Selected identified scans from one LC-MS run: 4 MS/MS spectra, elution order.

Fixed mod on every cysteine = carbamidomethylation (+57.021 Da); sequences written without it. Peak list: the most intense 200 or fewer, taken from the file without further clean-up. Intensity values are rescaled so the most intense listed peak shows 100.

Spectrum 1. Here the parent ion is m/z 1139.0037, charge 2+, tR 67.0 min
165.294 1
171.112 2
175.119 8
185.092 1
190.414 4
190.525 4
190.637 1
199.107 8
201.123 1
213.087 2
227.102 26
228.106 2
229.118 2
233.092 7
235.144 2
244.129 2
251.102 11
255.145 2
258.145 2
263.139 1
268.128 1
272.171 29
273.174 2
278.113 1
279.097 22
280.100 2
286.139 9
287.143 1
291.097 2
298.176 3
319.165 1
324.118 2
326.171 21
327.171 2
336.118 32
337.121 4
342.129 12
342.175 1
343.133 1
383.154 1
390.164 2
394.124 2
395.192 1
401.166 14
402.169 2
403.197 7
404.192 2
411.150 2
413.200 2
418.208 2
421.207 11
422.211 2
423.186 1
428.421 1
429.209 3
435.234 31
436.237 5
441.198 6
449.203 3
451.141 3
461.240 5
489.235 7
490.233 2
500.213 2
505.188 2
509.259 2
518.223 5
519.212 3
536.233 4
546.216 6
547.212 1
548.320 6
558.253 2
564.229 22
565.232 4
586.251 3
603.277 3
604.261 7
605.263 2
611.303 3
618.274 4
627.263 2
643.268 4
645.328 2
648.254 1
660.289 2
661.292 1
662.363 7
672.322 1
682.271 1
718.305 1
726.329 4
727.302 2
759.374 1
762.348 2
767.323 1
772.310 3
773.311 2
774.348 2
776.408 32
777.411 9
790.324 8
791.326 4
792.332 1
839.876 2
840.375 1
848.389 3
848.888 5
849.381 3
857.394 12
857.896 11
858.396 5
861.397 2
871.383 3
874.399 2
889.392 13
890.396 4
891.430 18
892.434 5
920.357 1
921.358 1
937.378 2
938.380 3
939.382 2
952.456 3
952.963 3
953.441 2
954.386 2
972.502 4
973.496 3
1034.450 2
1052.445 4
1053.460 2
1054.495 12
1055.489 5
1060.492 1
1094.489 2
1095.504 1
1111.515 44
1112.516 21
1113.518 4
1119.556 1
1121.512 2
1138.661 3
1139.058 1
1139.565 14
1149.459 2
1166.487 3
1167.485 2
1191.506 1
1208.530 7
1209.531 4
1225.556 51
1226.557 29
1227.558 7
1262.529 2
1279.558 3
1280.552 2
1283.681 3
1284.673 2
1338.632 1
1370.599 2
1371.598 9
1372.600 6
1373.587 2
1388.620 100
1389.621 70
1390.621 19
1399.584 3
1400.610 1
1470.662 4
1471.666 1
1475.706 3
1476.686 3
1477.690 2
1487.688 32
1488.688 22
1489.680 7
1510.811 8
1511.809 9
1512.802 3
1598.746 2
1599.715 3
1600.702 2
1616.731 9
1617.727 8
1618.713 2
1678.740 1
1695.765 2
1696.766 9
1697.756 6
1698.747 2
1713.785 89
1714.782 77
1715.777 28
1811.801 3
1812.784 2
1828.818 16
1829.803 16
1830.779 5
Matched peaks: 1388.620 y11 | 1713.785 y14 | 1714.782 y14 iso1 | 1389.621 y11 iso1 | 1225.556 y10 | 1111.515 y9 | 336.118 b3 | 776.408 y6 | 1487.688 y12 | 435.234 y3 | 1226.557 y10 iso1 | 272.171 y2 | 1715.777 y14 iso2 | 227.102 int(PE) | 564.229 b5 | 1488.688 y12 iso1 | 279.097 b2 | 1112.516 y9 iso1 | 326.171 int(LDP) | 1390.621 y11 iso2 | 891.430 y7 | 1828.818 y15 | 401.166 int(DGLD) | 889.392 b8 | 342.129 int(DPE) | 857.394 y14^2+ | 1054.495 y8 | 857.896 y14^2+ iso1 | 421.207 a4 | 251.102 a2 | 286.139 int(DGL) | 1371.598 y11-NH3 | 1696.766 y14-NH3 | 1616.731 y13 | 777.411 y6 iso1 | 199.107 int(PE-CO) | 1617.727 y13 iso1 | 175.119 y1 | 790.324 b7 | 1208.530 y10-NH3 | 1489.680 y12 iso2 | 1227.558 y10 iso2 | 489.235 int(PEVY) | 662.363 y5 | 1697.756 y14-NH3 iso1 | 1372.600 y11-NH3 iso1 | 548.320 y4 | 441.198 int(DPEV) | 546.216 b5-H2O | 892.434 y7 iso1 | 848.888 y14-NH3^2+ | 858.396 y14^2+ iso2 | 436.237 y3 iso1 | 565.232 b5 iso1 | 1113.518 y9 iso2 | 1470.662 y12-NH3 | 791.326 b7 iso1 | 536.233 a5 | 1209.531 y10-NH3 iso1 | 890.396 b8 iso1 | 337.121 b3 iso1 | 643.268 b6-H2O | 772.310 b7-H2O | 449.203 b4 | 1599.715 y13-NH3 | 871.383 b8-H2O | 848.389 y14-H2O^2+ | 603.277 int(PEVYN) | 1695.765 y14-H2O | 1698.747 y14-NH3 iso2 | 255.145 y2-NH3 | 213.087 int(DP) | 327.171 int(LDP) iso1 | 273.174 y2 iso1 | 171.112 int(GL) | 228.106 int(PE) iso1 | 861.397 a8 | 229.118 int(LD) | 1370.599 y11-H2O | 1034.450 b9-H2O | 235.144 int(VY-CO) | 422.211 a4 iso1 | 324.118 int(DPE-H2O) | 402.169 int(DGLD) iso1 | 874.399 y7-NH3 | 1094.489 y9-NH3 | 773.311 b7-H2O iso1 | 418.208 y3-NH3 | 280.100 b2 iso1 | 1471.666 y12-NH3 iso1 | 759.374 y6-NH3 | 185.092 int(DP-CO) | 263.139 int(VY) | 287.143 int(DGL) iso1 | 342.175 int(NNI) | 343.133 int(DPE) iso1 | 201.123 int(LD-CO) | 278.113 int(YN) | 792.332 b7 iso2
Best hit: YDGLDPEVYNGYDNNIYPR 0.99
Theoretical neutral mass: 2276.0022 Da
Bonds covered: 17 of 18
Order not shown by the fragments: Y1-D2

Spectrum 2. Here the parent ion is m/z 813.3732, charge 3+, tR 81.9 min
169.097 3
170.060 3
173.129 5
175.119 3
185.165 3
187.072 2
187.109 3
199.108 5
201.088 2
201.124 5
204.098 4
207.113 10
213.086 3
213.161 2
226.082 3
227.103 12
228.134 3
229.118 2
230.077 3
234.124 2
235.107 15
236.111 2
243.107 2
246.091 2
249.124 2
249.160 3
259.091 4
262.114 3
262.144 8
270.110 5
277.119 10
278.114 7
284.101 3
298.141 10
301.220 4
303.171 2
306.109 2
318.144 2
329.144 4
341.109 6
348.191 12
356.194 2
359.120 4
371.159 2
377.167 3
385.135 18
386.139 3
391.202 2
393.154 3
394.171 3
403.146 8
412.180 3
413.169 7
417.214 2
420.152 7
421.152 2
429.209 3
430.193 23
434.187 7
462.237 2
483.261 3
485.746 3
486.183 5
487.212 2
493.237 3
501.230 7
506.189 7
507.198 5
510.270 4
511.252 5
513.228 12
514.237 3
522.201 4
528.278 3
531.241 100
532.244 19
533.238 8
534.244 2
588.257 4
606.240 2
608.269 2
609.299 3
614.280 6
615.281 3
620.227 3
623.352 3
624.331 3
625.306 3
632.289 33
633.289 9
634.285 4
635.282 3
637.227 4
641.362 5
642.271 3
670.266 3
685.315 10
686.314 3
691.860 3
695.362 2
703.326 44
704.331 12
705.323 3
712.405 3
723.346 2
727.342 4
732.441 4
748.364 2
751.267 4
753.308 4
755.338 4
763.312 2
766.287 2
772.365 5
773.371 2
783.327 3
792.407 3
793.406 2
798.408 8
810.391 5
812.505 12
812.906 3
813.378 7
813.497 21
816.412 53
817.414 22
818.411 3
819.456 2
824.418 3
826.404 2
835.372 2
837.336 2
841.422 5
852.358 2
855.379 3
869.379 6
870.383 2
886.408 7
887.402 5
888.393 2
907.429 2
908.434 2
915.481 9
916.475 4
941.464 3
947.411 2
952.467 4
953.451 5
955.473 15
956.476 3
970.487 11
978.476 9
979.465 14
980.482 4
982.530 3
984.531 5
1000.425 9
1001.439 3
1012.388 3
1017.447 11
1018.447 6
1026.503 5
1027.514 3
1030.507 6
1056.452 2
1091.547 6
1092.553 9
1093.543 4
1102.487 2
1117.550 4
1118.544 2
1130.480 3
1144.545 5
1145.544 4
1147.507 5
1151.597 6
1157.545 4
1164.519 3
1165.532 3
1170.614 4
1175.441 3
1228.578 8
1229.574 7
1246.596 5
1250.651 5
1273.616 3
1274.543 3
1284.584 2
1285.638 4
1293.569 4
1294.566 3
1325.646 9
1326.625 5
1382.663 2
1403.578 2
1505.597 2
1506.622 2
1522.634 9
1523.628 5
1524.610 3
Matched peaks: 531.241 y5 | 816.412 y8 | 703.326 y7 | 632.289 y6 | 817.414 y8 iso1 | 532.244 y5 iso1 | 385.135 int(PGDD) | 235.107 b2 | 704.331 y7 iso1 | 348.191 b3 | 513.228 y5-H2O | 1017.447 b8 | 277.119 int(FE) | 685.315 y7-H2O | 207.113 a2 | 633.289 y6 iso1 | 915.481 y9 | 1522.634 b12 | 1000.425 b8-NH3 | 262.144 y2 | 798.408 y8-H2O | 886.408 b7 | 506.189 int(FEND) | 278.114 int(YN) | 434.187 y4 | 869.379 b7-NH3 | 1018.447 b8 iso1 | 614.280 y6-H2O | 341.109 int(END-H2O) | 1030.507 y10 | 270.110 int(PGD) | 1523.628 b12 iso1 | 1144.545 y11 | 1147.507 b9-NH3 | 507.198 int(NFNM) | 511.252 b4 | 772.365 b6 | 199.108 int(TP) | 1145.544 y11 iso1 | 359.120 int(END) | 1293.569 b10 | 755.338 b6-NH3 | 522.201 int(NMFE) | 329.144 int(NDV) | 377.167 y3 | 818.411 y8 iso2 | 1165.532 b9 iso1 | 1164.519 b9 | 1294.566 b10 iso1 | 230.077 int(ND) | 185.165 int(VI-CO) | 514.237 y5-H2O iso1 | 686.314 y7-H2O iso1 | 493.237 b4-H2O | 483.261 a4 | 625.306 b5 | 615.281 y6-H2O iso1 | 386.139 int(PGDD) iso1 | 870.383 b7-NH3 iso1 | 1505.597 b12-NH3 | 246.091 int(NM) | 773.371 b6 iso1 | 608.269 b5-NH3 | 462.237 int(ALYN) | 249.124 int(FE-CO) | 371.159 int(TPGD) | 236.111 b2 iso1 | 213.161 int(VI)
Best hit: YALYNFNMFENDVIATPGDDK selected as M+1 0.99
Theoretical neutral mass: 2436.0944 Da
Bonds covered: 18 of 20
Order not shown by the fragments: Y1-A2, D20-K21

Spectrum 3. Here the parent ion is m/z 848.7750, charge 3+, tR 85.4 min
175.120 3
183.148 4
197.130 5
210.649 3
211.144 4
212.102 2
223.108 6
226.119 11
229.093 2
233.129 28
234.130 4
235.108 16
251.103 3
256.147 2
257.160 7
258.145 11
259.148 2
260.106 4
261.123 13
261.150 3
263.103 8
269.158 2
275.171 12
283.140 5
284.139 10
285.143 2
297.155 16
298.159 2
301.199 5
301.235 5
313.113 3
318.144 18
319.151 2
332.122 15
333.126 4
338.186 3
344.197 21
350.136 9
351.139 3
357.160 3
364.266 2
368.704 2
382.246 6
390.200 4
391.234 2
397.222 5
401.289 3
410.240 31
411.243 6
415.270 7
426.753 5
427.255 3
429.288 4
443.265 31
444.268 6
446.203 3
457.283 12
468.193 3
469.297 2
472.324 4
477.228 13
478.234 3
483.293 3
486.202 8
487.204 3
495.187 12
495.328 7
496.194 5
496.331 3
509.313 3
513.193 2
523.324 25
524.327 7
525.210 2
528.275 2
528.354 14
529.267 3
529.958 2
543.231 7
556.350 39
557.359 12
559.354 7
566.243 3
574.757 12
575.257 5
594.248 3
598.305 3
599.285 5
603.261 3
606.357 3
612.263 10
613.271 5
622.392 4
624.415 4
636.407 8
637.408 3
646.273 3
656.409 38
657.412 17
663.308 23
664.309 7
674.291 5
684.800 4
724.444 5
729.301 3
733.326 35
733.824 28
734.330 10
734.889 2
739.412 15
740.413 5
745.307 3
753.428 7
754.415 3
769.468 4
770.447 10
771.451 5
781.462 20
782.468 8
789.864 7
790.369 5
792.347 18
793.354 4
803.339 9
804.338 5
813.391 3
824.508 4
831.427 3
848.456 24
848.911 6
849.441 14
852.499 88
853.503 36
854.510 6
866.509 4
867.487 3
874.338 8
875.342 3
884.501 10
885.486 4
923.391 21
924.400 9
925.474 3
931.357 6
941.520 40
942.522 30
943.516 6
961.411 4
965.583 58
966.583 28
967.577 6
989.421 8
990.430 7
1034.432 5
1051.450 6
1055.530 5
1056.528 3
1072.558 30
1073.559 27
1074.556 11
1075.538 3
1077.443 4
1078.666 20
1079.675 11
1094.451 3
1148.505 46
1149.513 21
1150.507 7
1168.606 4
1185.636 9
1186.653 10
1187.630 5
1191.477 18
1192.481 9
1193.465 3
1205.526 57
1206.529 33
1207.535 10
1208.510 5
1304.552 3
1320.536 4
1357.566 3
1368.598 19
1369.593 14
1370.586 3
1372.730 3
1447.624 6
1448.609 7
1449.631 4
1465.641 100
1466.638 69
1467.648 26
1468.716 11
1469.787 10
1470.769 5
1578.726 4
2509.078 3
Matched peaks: 1465.641 y12 | 852.499 b9 | 1466.638 y12 iso1 | 965.583 b10 | 1205.526 y10 | 1148.505 y9 | 556.350 b5 | 853.503 b9 iso1 | 733.326 y12^2+ | 1206.529 y10 iso1 | 410.240 int(PAGAI) | 443.265 int(PVFV) | 966.583 b10 iso1 | 233.129 int(PY-CO) | 733.824 y12^2+ iso1 | 1467.648 y12 iso2 | 523.324 int(PAGAIL) | 663.308 y5 | 344.197 int(PVF) | 1149.513 y9 iso1 | 923.391 y7 | 1078.666 b11 | 781.462 b8 | 1368.598 y11 | 792.347 y6 | 318.144 int(PYG) | 297.155 int(PAGA) | 528.354 a5 | 1369.593 y11 iso1 | 261.123 int(PY) | 477.228 y4 | 275.171 y2 | 457.283 b4 | 574.757 y9^2+ | 226.119 int(PQ) | 258.145 y2-NH3 | 1079.675 b11 iso1 | 734.330 y12^2+ iso2 | 1207.535 y10 iso2 | 924.400 y7 iso1 | 782.468 b8 iso1 | 486.202 int(PQME) | 524.327 int(PAGAIL) iso1 | 1448.609 y12-NH3 | 1150.507 y9 iso2 | 789.864 y13^2+ | 664.309 y5 iso1 | 257.160 y2-H2O | 444.268 int(PVFV) iso1 | 1447.624 y12-H2O | 411.243 int(PAGAI) iso1 | 1051.450 y8 | 854.510 b9 iso2 | 283.140 int(GPQ) | 197.130 int(PV) | 1034.432 y8-NH3 | 724.444 b7 | 575.257 y9^2+ iso1 | 790.369 y13^2+ iso1 | 1578.726 y13 | 211.144 b2 | 793.354 y6 iso1 | 429.288 a4 | 824.508 a9 | 684.800 y11^2+ | 183.148 a2 | 260.106 int(QM) | 390.200 y3 | 234.130 int(PY-CO) iso1 | 478.234 y4 iso1 | 603.261 y10^2+ | 487.204 int(PQME) iso1 | 357.160 int(PQM) | 1370.586 y11 iso2 | 566.243 y9-NH3^2+ | 446.203 int(YGPQ) | 298.159 int(PAGA) iso1 | 259.148 y2-NH3 iso1 | 319.151 int(PYG) iso1
Best hit: IPVFVPAGAILPYGPQMEWSDQK selected as M+1 0.99
Theoretical neutral mass: 2542.2930 Da
Bonds covered: 18 of 22
Order not shown by the fragments: I1-P2, V3-F4, P6-A7, Q22-K23

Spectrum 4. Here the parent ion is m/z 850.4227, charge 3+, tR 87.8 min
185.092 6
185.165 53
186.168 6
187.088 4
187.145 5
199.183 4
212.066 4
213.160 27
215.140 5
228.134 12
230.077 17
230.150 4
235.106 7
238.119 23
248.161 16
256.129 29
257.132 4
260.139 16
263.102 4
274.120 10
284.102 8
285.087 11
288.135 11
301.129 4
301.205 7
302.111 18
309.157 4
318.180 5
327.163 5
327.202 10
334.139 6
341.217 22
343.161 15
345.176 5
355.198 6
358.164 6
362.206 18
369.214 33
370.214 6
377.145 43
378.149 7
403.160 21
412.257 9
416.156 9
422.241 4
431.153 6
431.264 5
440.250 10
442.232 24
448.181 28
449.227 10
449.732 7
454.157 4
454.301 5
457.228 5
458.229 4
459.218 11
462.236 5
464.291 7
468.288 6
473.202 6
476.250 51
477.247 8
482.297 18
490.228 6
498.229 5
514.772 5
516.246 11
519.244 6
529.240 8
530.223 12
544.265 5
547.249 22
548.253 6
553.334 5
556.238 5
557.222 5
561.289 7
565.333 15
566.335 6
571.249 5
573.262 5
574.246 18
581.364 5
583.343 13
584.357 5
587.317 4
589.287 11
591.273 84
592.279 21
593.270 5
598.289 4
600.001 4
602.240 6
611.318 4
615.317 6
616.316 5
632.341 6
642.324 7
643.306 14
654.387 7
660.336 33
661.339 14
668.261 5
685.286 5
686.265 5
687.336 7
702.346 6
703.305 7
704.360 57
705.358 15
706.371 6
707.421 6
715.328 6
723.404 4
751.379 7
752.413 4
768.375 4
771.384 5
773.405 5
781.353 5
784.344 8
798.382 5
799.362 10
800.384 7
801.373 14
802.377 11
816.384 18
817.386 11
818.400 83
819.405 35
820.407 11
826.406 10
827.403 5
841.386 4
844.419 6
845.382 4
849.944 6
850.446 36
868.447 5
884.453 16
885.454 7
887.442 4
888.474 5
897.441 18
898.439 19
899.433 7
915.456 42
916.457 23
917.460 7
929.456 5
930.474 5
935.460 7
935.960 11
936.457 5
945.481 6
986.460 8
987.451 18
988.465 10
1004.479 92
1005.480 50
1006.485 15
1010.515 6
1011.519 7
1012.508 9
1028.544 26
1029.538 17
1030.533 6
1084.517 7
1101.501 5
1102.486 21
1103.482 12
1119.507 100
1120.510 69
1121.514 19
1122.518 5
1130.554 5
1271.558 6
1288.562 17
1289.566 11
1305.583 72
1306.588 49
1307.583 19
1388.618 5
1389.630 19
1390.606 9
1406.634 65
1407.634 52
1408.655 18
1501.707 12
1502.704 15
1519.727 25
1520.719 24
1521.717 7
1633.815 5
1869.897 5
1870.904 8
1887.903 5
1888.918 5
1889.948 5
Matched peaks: 1119.507 y9 | 1004.479 y8 | 591.273 y5 | 818.400 y7 | 1305.583 y10 | 1120.510 y9 iso1 | 1406.634 y11 | 704.360 y6 | 185.165 a2 | 1407.634 y11 iso1 | 476.250 y4 | 1005.480 y8 iso1 | 1306.588 y10 iso1 | 377.145 int(NDF) | 915.456 b9 | 819.405 y7 iso1 | 660.336 b6 | 369.214 int(PSAI) | 256.129 int(APS) | 448.181 int(NDFA) | 213.160 b2 | 1028.544 b10 | 1519.727 y12 | 1520.719 y12 iso1 | 442.232 b4 | 238.119 int(APS-H2O) | 916.457 b9 iso1 | 403.160 int(TWD) | 1102.486 y9-NH3 | 592.279 y5 iso1 | 1121.514 y9 iso2 | 1389.630 y11-H2O iso1 | 1307.583 y10 iso2 | 898.439 b9-NH3 | 987.451 y8-NH3 | 302.111 int(WD) | 362.206 y3 | 897.441 b9-H2O | 482.297 int(PSAIL) | 574.246 y5-NH3 | 1029.538 b10 iso1 | 1288.562 y10-NH3 | 230.077 int(ND) | 260.139 int(TW-CO) | 248.161 y2 | 705.358 y6 iso1 | 343.161 int(IND) | 1006.485 y8 iso2 | 1502.704 y12-NH3 | 661.339 b6 iso1 | 801.373 y7-NH3 | 643.306 b6-NH3 | 583.343 int(PSAILT) | 228.134 int(IN) | 1501.707 y12-H2O | 1103.482 y9-NH3 iso1 | 459.218 y4-NH3 | 935.960 y16-NH3^2+ | 802.377 y7-NH3 iso1 | 516.246 int(LTWD) | 1289.566 y10-NH3 iso1 | 820.407 y7 iso2 | 288.135 int(TW) | 327.202 b3 | 826.406 b8-H2O | 274.120 int(WD-CO) | 416.156 int(DWN) | 1870.904 y16-NH3 | 986.460 y8-H2O | 529.240 int(DWNI) | 935.460 y16-H2O^2+ | 378.149 int(NDF) iso1 | 1521.717 y12 iso2 | 687.336 y6-NH3 | 917.460 b9 iso2 | 800.384 y7-H2O | 642.324 b6-H2O | 235.106 int(DF-CO) | 1011.519 b10-NH3 | 1030.533 b10 iso2 | 334.139 int(DFA) | 185.092 int(PS) | 844.419 b8 | 186.168 a2 iso1 | 632.341 a6 | 370.214 int(PSAI) iso1 | 602.240 int(WDWN) | 490.228 int(INDF) | 187.145 int(LT-CO) | 1388.618 y11-H2O | 573.262 y5-H2O | 1869.897 y16-H2O | 215.140 int(LT) | 936.457 y16-NH3^2+ iso1 | 327.163 int(APSA) | 1122.518 y9 iso3 | 345.176 y3-NH3 | 827.403 b8-H2O iso1 | 1101.501 y9-H2O | 263.102 int(DF) | 301.129 int(WN) | 230.150 y2-H2O | 257.132 int(APS) iso1
Best hit: VINDFAPSAILTWDWNIDNNTK selected as M+2 0.99
Theoretical neutral mass: 2546.2442 Da
Bonds covered: 17 of 21
Order not shown by the fragments: V1-I2, F5-A6, P7-S8, T21-K22

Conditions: Sample from Segatella baroniae B14. Recorded for this sample: strain: B14; material: cells; medium: M2-B. The digesting enzyme was trypsin. Measured on Q Exactive HF (HCD).